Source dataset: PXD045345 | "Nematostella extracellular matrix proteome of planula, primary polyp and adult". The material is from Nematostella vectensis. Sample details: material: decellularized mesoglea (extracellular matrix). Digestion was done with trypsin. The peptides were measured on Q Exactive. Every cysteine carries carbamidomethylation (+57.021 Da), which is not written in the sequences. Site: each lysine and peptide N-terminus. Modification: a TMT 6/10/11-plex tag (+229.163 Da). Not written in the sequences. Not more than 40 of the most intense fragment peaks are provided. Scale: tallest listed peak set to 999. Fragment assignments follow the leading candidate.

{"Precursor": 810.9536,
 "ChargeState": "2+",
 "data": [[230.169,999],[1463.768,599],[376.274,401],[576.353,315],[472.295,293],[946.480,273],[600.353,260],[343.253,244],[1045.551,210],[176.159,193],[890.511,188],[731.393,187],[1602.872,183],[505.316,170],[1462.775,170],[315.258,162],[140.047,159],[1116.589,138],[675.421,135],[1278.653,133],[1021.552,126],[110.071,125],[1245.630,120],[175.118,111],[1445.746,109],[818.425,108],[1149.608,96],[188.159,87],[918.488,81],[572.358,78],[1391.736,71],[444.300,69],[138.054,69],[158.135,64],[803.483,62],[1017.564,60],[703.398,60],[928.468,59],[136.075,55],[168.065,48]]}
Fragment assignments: 376.274 [y(1) +K], 505.316 [y(2) +E], 576.353 [y(3) +A], 675.421 [y(4) +V], 803.483 [y(5) +Q], 890.511 [y(6) +S], 1021.552 [y(7) +M], 1149.608 [y(8) +Q], 1278.653 [y(9) +E], 343.253 [b(1) +L], 472.295 [b(2) +E], 600.353 [b(3) +Q], 731.393 [b(4) +M], 818.425 [b(5) +S], 946.480 [b(6) +Q], 1045.551 [b(7) +V], 1116.589 [b(8) +A], 1245.630 [b(9) +E], 928.468 [b(6)-H2O], 315.258 [a(1)], 444.300 [a(2)], 572.358 [a(3)], 703.398 [a(4)], 918.488 [a(6)], 230.169 [tag ion]
Sequence: LEQMSQVAEK 99%
Molecular formula: C64[13C]8H123N15[15N]2O22S; Monoisotopic mass: 1619.8958 Da; Intensity explained: 70%; Backbone bonds with an ion: 9 of 9; Protein match: Calponin-homology (CH) domain-containing protein (NEMVEDRAFT_v1g211305, A7SF38); Neutral mass: 1619.893 Da; Residues the ladder does not order: none